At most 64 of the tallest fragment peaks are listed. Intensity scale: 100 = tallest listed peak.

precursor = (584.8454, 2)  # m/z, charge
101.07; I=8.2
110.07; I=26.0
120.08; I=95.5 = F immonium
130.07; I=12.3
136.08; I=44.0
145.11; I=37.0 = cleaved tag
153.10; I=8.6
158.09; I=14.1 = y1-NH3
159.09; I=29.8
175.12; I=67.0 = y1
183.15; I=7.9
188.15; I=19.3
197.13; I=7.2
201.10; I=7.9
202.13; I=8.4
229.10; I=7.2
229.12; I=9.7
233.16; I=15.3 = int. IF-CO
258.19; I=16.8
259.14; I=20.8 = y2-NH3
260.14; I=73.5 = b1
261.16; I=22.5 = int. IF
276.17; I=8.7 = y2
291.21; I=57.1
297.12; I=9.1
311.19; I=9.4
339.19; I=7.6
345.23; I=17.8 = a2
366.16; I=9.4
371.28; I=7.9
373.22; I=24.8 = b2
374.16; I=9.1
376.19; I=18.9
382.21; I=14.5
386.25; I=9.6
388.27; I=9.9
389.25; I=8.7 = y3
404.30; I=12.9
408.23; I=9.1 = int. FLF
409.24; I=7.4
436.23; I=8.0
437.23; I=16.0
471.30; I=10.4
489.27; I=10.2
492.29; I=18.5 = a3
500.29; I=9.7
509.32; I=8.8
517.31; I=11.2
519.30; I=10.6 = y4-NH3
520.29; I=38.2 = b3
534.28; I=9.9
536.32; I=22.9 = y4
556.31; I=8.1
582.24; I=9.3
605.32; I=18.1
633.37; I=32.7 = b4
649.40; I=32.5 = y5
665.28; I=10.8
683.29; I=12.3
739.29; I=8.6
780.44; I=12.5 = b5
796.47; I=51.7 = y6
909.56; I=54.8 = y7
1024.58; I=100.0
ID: [+144.1021]-DIFLFITR - 0.99
Modifications: an iTRAQ 4-plex tag on the N-terminus | Molecular formula: C54[13C]3H89N12[15N]O13 | Precursor mass error: -1.0 ppm | Explained intensity: 52% | Protein match: Sister chromatid cohesion protein PDS5 homolog A (Pds5a, Q6A026) | Protein positions: 114-121 | Taxon: Mus musculus | Residues the ladder does not order: none

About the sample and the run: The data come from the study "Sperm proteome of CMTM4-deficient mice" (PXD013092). organism=Mus musculus. Recorded for this sample: material: sperm; itraq mix: Cmtm4 knockout and wild type. The peptides result from digestion with trypsin. Acquired on Q Exactive.